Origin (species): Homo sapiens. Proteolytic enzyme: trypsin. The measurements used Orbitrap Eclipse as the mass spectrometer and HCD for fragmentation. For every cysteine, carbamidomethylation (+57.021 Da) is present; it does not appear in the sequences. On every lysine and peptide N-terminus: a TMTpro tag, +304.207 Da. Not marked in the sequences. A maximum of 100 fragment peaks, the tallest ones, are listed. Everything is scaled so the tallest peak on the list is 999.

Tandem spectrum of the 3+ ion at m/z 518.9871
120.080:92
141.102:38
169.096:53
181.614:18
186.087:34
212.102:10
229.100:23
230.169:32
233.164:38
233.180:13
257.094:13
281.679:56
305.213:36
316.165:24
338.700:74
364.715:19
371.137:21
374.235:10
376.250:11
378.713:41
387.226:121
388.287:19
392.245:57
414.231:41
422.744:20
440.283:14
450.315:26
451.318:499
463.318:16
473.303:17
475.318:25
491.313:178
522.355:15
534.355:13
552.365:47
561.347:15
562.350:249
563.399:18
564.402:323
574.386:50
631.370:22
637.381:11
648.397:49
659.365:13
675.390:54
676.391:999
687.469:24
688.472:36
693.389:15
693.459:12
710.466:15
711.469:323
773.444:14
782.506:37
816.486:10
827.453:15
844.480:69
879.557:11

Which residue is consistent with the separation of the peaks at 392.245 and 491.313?
The distance between the peaks is 99.068, which fits the residue mass of valine (V), 99.068.

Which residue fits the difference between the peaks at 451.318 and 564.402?
The gap equals 113.084 and corresponds to leucine or isoleucine (L/I), which has a residue mass of 113.084.

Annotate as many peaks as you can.
676.391: b4
451.318: y1
564.402: y2
711.469: y3
562.350: b3
491.313: b2
120.080: imm. F
844.480: b6
392.245: b1
169.096: int(PA)
648.397: a4
141.102: int(PA-CO)
782.506: y4
305.213: whole tag
186.087: int(AN)
316.165: int(PAF)
473.303: b2-H2O
463.318: a2
827.453: b6-NH3
440.283: y5 2+
773.444: b5
659.365: b4-NH3
534.355: a3
693.459: y3-H2O
879.557: y5
212.102: int(NP)
816.486: a6

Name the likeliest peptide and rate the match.
SVANPAFLK
Confidence in the match: firm
Not ruled out: none close

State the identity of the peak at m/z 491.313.
Peak m/z 491.313 -> b2: the first 2 residues (SV), charge 1+.

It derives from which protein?
Nuclear pore complex protein Nup88 (NUP88, Q99567), residues 540 to 548.

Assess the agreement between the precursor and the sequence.
The calculated m/z comes out at 518.9882, for an error of -2.0 ppm.